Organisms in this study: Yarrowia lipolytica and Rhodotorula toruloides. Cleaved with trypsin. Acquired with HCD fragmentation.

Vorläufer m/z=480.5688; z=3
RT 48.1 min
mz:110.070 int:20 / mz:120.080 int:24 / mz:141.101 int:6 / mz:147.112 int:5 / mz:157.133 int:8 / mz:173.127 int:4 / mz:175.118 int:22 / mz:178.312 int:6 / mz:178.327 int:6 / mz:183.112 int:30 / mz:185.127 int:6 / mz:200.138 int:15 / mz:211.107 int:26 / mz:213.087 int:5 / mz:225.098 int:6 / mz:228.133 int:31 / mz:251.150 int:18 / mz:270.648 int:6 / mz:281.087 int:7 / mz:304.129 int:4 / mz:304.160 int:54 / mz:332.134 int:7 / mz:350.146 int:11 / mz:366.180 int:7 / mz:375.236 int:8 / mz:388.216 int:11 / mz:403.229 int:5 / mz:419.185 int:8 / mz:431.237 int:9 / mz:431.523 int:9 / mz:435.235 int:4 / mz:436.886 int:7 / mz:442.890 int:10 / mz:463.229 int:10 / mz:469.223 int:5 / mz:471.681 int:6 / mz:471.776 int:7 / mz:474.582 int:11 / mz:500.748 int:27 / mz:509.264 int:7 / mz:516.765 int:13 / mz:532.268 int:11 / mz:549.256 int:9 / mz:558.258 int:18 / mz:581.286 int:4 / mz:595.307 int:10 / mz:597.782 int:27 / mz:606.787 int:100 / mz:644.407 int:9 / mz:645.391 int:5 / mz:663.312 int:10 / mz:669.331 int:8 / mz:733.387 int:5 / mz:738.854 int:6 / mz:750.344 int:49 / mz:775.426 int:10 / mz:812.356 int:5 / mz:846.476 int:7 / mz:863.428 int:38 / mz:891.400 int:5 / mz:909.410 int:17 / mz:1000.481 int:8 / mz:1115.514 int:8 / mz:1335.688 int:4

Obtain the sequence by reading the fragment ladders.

The precursor at m/z 480.5688, charge 3+, has a neutral mass of 1438.685 Da.

Series: y; read from: C-terminus; start: water plus a proton (19.018):
y1 175.118: +156.100 = R
y2 304.160: +129.042 = E
y3 419.185: +115.025 = D
y4 532.268: +113.083 = L/I
y5 663.312: +131.044 = M
y6 750.344: +87.032 = S
y7 863.428: +113.084 = L/I
y8 1000.481: +137.053 = H
y9 1115.514: +115.033 = D
Interval from the last y ion to the full peptide (MH+): 324.18 = residues not identified by this step

Reading, N- to C-terminus: <gap 324.18>DHLSMLDER (unresolved stretches are given as masses). I and L are not distinguished.

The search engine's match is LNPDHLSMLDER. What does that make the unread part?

324.18 = LNP (calculated 324.180)
Total: 1438.687 Da calculated, 1438.685 Da from the precursor.

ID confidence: very high, 99%
Peak assignments:
  606.787 y10(2+)
  304.160 y2
  750.344 y6
  863.428 y7
  228.133 b2
  597.782 y10-H2O(2+)
  500.748 y8(2+)
  211.107 b2-NH3
  175.118 y1
  110.070 H immonium
  558.258 y9(2+)
  251.150 internal HL
  200.138 a2
  350.146 internal PDH
  532.268 y4
  463.229 internal PDHL
  663.312 y5
  549.256 y9-H2O(2+)
  419.185 y3
  1115.514 y9
  1000.481 y8
  469.223 internal HLSM
  891.400 b8-NH3
  213.087 internal PD